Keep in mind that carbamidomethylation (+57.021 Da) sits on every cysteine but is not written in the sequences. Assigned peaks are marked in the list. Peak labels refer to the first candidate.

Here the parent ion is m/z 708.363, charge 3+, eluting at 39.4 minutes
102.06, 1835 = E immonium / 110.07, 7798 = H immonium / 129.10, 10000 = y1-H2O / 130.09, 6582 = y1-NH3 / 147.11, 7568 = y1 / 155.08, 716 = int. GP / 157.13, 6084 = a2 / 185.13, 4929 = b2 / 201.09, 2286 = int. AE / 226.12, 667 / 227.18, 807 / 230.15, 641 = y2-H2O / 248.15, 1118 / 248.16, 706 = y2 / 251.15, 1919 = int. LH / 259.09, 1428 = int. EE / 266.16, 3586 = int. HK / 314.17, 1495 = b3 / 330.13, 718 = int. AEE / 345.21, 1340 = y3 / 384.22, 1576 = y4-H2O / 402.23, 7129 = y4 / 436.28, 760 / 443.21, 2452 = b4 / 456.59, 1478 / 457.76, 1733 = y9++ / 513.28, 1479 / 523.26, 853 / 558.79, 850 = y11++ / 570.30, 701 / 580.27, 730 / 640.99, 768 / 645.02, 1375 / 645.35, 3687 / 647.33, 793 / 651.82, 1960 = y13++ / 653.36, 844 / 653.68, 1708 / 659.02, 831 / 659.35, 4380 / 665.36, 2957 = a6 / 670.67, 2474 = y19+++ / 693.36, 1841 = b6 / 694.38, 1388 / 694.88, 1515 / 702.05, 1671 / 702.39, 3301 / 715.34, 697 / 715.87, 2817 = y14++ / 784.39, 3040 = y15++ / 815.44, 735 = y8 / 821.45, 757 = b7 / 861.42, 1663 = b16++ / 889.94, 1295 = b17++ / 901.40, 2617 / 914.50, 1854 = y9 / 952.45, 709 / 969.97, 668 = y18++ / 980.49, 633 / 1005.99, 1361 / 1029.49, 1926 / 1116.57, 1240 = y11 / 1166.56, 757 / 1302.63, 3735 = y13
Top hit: LAEELHKGESDVARADGPTK - 99%
Modified residues: none; Molecular formula: C89H147N27O33; Calculated mass: 2122.0655 Da; Share of listed intensity explained: 72%; Bonds covered: 14 of 19; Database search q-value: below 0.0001; Source protein: MMS19 nucleotide excision repair protein homolog (Mms19, Q9D071); Position in protein: 530-549; Order not shown by the fragments: G8-E9, S10-D11, A13-D16

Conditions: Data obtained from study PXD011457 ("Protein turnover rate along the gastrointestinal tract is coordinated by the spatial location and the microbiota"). Species sampled: Mus musculus. Sample conditions: fraction: SAX fraction pH 11. Peptides were generated by digestion with trypsin. Fragmentation used: HCD.